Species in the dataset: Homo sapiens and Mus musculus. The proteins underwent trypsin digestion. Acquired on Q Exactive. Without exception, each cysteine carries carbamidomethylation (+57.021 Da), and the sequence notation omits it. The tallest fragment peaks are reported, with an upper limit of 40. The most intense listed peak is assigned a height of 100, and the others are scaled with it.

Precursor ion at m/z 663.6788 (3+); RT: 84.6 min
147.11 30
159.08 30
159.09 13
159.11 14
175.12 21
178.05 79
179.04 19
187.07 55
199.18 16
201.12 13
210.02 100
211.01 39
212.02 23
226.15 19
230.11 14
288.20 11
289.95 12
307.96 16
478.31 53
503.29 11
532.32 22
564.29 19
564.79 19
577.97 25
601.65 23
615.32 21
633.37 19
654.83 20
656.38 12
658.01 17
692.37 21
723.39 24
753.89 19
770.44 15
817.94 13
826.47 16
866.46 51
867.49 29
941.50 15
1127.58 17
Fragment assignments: 147.11: y1, 656.38: y5, 826.47: y7, 753.89: y12++, 817.94: y13++, 866.46: y14++, 577.97: y14+++, 601.65: y15+++, 187.07: b2, 159.08: a2, 230.11: a3, 658.01: precursor-NH3+++
Proposed sequence: DAAPKMYKEEGLKAFYK
ID confidence: 0.90
Chemical formula: C92H141N21O26S; Theoretical neutral mass: 1988.0077 Da; Cleavages seen: 7 of 16; Precursor neutral mass: 1988.015 Da; Order taken from the database: D1-A2, M6-E10, G11-L12, K13-Y16